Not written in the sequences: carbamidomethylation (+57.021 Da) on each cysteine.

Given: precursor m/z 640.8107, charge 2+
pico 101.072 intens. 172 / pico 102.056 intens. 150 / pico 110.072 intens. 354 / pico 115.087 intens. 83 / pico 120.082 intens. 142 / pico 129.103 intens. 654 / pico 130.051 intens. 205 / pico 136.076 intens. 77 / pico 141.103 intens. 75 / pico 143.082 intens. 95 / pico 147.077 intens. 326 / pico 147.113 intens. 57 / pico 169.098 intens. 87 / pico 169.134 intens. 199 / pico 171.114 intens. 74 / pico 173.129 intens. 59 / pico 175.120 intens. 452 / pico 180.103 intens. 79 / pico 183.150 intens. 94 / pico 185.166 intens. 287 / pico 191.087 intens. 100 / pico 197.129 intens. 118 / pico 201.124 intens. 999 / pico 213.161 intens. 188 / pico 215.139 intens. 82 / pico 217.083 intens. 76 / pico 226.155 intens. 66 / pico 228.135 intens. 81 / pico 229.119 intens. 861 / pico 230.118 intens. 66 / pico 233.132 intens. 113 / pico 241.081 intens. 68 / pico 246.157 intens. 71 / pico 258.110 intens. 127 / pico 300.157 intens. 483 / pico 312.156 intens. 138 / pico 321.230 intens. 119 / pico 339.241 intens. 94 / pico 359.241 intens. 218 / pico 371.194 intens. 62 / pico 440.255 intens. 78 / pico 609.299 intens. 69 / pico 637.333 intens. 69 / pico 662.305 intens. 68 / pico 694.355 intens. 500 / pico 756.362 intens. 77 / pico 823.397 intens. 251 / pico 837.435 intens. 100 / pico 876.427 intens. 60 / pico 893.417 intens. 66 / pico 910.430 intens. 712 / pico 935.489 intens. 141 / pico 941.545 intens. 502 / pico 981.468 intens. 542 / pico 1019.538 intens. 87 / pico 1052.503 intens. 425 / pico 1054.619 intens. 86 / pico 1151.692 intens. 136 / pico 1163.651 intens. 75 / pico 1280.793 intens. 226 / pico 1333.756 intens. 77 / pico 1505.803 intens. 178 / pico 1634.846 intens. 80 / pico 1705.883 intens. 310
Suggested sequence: DLAASEGYDLAR, probability 0.99
Chemical formula: C54H85N15O21
Mass error: +1.9 ppm
Cleavages seen: 9 of 11
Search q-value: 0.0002
Protein: Haloacid dehalogenase-like hydrolase (SRIMR7_17740, A0ABY3Z1R1)
Position in protein: 205-216
Organism: Streptomyces rimosus
Observed mass: 1279.607 Da
Order taken from the database: D1-L2, Y8-D9
Assignments: 102.056 is immonium E; 115.087 is internal AA-CO; 136.076 is immonium Y; 143.082 is internal AA; 175.120 is y1; 201.124 is a2; 217.083 is internal SE; 229.119 is b2; 246.157 is y2; 300.157 is b3; 359.241 is y3; 371.194 is b4; 637.333 is y5; 694.355 is y6; 823.397 is y7; 910.430 is y8; 981.468 is y9; 1052.503 is y10

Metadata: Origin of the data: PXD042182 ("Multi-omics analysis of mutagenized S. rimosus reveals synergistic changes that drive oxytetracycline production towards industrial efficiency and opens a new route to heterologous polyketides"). This one is from Streptomyces rimosus subsp. rimosus. Recorded for this sample: material: cells. Peptides were generated by digestion with trypsin. Acquisition instrument: Q Exactive HF. The software merged each recognised isotope cluster into one peak at charge 1.